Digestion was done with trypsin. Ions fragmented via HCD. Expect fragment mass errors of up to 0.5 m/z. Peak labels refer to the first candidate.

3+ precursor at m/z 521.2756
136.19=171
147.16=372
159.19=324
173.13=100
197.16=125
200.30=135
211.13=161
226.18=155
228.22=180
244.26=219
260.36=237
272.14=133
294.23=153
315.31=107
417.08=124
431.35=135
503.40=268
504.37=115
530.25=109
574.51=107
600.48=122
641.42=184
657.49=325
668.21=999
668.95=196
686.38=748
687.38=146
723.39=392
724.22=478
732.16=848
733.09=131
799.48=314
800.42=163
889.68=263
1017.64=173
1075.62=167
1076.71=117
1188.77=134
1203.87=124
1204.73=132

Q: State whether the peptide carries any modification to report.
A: The answer is no.

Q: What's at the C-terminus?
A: Lysine, written K.

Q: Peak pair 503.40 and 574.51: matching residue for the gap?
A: The two peaks differ by 71.11; this matches alanine (A), residue mass 71.04.

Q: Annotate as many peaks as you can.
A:
y1	147.16
y2	260.36
y4	503.40
y5	574.51
y12^2	668.21
y13^2	732.16
b2	228.22
b10^2	530.25
b2-NH3	211.13
a2	200.30
imm(Y)	136.19
imm(W)	159.19
y4 13C	504.37

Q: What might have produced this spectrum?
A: VQGRPGEYTAGWIK - almost certain

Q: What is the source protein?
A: Ferredoxin/ferredoxin--NADP reductase, putative (DR_0496, Q9RX19), residues 375 to 388.

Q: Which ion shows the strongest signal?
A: The ion observed at m/z 668.21 is y12^2. It represents the last 12 residues (GRPGEYTAGWIK), charge 2+.

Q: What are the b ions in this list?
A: b2 and b10.